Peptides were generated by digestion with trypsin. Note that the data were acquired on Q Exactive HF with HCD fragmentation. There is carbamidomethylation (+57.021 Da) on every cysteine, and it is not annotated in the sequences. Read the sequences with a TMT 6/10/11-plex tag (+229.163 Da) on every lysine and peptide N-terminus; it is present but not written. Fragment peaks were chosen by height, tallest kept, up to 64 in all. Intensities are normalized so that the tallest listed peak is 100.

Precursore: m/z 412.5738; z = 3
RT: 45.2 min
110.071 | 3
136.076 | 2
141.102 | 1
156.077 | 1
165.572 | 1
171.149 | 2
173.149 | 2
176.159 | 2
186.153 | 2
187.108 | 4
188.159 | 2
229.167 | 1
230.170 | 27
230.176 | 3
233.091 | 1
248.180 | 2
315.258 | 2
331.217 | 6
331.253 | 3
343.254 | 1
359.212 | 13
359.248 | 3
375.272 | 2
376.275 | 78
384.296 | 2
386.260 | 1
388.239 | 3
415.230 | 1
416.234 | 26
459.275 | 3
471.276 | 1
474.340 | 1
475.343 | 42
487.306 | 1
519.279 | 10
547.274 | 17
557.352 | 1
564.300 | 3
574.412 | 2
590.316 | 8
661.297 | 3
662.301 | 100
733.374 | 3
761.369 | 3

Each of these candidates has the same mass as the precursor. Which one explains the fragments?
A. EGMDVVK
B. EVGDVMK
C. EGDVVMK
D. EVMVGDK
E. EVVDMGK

Best fit: A

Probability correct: 0.99
Labelled peaks: b_4 662.301 | y_1 376.275 | y_2 475.343 | cleaved tag 230.170 | b_2 416.234 | b_3 547.274 | b_1 359.212 | a_3 519.279 | a_1 331.217 | b_5 761.369 | y_1-17 359.248 | a_5 733.374 | a_2 388.239 | y_3 574.412